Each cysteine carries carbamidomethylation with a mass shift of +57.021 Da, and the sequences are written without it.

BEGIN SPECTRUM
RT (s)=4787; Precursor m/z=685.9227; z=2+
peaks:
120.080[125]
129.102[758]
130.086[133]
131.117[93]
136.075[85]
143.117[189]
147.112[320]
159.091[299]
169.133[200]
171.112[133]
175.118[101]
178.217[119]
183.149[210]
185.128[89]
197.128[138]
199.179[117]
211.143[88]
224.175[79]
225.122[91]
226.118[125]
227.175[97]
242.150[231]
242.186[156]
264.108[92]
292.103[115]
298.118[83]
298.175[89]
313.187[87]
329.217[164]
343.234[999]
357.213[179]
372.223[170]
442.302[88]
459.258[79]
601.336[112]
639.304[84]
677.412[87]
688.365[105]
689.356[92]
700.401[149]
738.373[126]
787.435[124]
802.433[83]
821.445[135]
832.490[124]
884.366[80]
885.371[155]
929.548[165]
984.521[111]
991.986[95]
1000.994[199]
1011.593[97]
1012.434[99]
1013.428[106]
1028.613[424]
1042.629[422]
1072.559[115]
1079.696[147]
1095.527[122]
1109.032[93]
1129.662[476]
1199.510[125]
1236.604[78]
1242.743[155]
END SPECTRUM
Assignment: LPPSNPLPLVPVK (prob. 0.60) or KLSTIALALGVER (prob. 0.10)
The fragments do not clearly separate these candidates.
Neutral mass: 1369.831 Da
Marked peaks for the leading candidate: [(129.10, "y1-H2O"), (130.09, "y1-NH3"), (147.11, "y1"), (183.15, "a2"), (211.14, "b2"), (343.23, "y3"), (442.30, "y4"), (677.41, "p-NH3++"), (929.55, "b9"), (1011.59, "b10-NH3"), (1028.61, "b10")]

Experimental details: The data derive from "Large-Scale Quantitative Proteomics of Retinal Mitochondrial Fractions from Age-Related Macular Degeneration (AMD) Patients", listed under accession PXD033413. This one is from Homo sapiens. Sample details: material: retinal pigment epithelium, organelle-enriched fraction; clinical group: no AMD (Minnesota Grading System stage 1). The sample was digested using trypsin. Instrument of acquisition: Orbitrap Fusion Lumos.